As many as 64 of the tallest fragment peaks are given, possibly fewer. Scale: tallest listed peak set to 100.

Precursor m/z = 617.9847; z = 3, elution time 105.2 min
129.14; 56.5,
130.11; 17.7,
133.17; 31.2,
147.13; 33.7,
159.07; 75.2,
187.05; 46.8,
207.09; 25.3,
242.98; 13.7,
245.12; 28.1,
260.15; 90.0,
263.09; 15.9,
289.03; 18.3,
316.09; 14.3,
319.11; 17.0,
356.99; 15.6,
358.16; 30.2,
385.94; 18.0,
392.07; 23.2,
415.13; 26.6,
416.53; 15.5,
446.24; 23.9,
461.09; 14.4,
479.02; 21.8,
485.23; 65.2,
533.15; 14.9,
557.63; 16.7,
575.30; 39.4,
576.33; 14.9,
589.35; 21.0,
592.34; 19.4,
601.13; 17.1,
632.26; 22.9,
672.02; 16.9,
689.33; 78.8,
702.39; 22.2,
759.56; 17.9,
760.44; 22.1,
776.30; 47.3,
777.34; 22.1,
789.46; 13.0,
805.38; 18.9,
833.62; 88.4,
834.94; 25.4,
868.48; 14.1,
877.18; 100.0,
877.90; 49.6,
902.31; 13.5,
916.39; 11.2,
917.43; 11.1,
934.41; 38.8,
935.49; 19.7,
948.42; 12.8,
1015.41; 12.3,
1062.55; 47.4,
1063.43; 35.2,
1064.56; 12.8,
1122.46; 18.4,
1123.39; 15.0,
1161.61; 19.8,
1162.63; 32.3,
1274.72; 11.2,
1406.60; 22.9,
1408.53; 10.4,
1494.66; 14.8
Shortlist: {"VSFDELVKEMVEADIK": "99%"}
Elemental formula: C82H134N18O28S
Calculated monoisotopic mass: 1850.9336 Da
Mass error: -0.7 ppm
Bond coverage: 12 of 15
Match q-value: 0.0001
Species: Xenopus laevis
Stretches of unproven order: F3-D4, M10-V11, A13-D14
What each peak is:
129.14; 56.5 y1-18,
130.11; 17.7 ?,
133.17; 31.2 ?,
147.13; 33.7 y1,
159.07; 75.2 a2,
187.05; 46.8 b2,
207.09; 25.3 ?,
242.98; 13.7 ?,
245.12; 28.1 ?,
260.15; 90.0 y2,
263.09; 15.9 ?,
289.03; 18.3 ?,
316.09; 14.3 b3-18,
319.11; 17.0 ?,
356.99; 15.6 ?,
358.16; 30.2 y3-17,
385.94; 18.0 ?,
392.07; 23.2 ?,
415.13; 26.6 ?,
416.53; 15.5 ?,
446.24; 23.9 y4,
461.09; 14.4 ?,
479.02; 21.8 ?,
485.23; 65.2 ?,
533.15; 14.9 ?,
557.63; 16.7 ?,
575.30; 39.4 y5,
576.33; 14.9 y5+i,
589.35; 21.0 ?,
592.34; 19.4 ?,
601.13; 17.1 ?,
632.26; 22.9 ?,
672.02; 16.9 ?,
689.33; 78.8 ?,
702.39; 22.2 y12(2+),
759.56; 17.9 ?,
760.44; 22.1 ?,
776.30; 47.3 ?,
777.34; 22.1 ?,
789.46; 13.0 ?,
805.38; 18.9 y7,
833.62; 88.4 y14(2+),
834.94; 25.4 ?,
868.48; 14.1 ?,
877.18; 100.0 y15(2+),
877.90; 49.6 ?,
902.31; 13.5 ?,
916.39; 11.2 y8-18,
917.43; 11.1 ?,
934.41; 38.8 y8,
935.49; 19.7 y8+i,
948.42; 12.8 ?,
1015.41; 12.3 ?,
1062.55; 47.4 y9,
1063.43; 35.2 y9+i,
1064.56; 12.8 ?,
1122.46; 18.4 ?,
1123.39; 15.0 ?,
1161.61; 19.8 y10,
1162.63; 32.3 ?,
1274.72; 11.2 y11,
1406.60; 22.9 b12,
1408.53; 10.4 ?,
1494.66; 14.8 ?

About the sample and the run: Sample: Xenopus laevis. Conditions of this sample: material: egg extract; extract: biotinylated H3.3 N-terminal tail peptide pull-down, streptavidin beads. Protease: trypsin. Spectra were recorded on Orbitrap Fusion using HCD fragmentation. Fragment masses are of low resolution, good to about 0.5 m/z.